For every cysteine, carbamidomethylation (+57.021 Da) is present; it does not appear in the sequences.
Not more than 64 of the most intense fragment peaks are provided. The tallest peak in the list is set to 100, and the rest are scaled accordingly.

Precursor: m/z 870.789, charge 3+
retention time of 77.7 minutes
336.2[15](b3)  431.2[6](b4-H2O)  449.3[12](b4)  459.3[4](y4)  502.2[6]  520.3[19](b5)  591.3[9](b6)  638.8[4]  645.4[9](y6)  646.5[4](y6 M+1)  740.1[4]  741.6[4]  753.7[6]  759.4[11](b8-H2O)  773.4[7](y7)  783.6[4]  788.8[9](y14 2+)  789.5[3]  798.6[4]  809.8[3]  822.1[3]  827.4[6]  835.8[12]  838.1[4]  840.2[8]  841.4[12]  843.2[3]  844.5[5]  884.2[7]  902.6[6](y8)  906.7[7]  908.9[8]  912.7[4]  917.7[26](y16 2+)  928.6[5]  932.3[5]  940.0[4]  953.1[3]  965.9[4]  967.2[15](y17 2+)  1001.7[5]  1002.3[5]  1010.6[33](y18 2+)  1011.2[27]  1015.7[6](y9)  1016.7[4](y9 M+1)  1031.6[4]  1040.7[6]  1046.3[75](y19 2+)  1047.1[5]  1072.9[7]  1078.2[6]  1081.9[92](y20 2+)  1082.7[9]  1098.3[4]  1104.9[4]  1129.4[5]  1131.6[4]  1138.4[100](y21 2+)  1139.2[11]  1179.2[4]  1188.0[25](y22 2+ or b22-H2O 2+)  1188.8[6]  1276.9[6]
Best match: (fo)-AHVLAASVEQATQNFLEKGEQIAK
Match probability: 0.85
Runners-up: none in contention
Calculated monoisotopic mass: 2609.3449 Da; Matched intensity: 66%; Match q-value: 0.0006; Measured neutral mass: 2609.345 Da

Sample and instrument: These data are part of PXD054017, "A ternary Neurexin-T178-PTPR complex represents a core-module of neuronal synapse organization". The study's record names Mus musculus and Rattus norvegicus. The sample: material: brain membrane fraction; treatment: affinity purification with anti-RTN4R; method: Orbitrap Elite, CID top10. The peptides result from digestion with trypsin. Fragment masses are of low resolution, good to about 0.5 m/z.